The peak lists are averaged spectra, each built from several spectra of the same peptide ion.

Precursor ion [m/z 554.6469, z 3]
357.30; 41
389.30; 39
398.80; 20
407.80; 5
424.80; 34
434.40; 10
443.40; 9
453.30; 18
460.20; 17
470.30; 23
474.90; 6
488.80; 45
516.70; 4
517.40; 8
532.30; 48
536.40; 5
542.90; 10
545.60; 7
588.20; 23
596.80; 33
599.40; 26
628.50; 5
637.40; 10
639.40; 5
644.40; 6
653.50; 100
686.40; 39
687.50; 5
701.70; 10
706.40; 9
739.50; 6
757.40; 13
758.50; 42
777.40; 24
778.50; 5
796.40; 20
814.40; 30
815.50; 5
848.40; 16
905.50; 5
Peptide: KFLPGYAAGASELPLK 99%
Elemental formula: C79H124N18O21 | Monoisotopic mass: 1660.9188 Da | Cleavages seen: 11 of 15 | Protein match: Vitellogenin-1 (VTG1, P87498) | Species: Gallus gallus | Order not shown by the fragments: K1-L3, P4-Y6
Peak identities: [(357.30, "y3"), (389.30, "b3 or b7++"), (398.80, "y8-H2O++"), (407.80, "y8++"), (424.80, "b8++"), (434.40, "y9-H2O++"), (443.40, "y9++"), (453.30, "b9++ or y4-NH3"), (470.30, "y4"), (488.80, "b10++"), (532.30, "b11++"), (596.80, "b12++"), (599.40, "y5"), (628.50, "y13-H2O++"), (637.40, "y13++"), (644.40, "b13-H2O++"), (653.50, "b13++"), (686.40, "y6"), (687.50, "y6 isotope"), (701.70, "b14++"), (706.40, "b6"), (739.50, "y7-H2O"), (757.40, "y7"), (758.50, "b15++"), (777.40, "b7"), (778.50, "b7 isotope"), (796.40, "y8-H2O"), (814.40, "y8"), (815.50, "y8 isotope"), (848.40, "b8"), (905.50, "b9")]

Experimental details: The origin of the sample is Gallus gallus. Fragmentation mode: CID. Fragment m/z values are accurate only to about 0.5.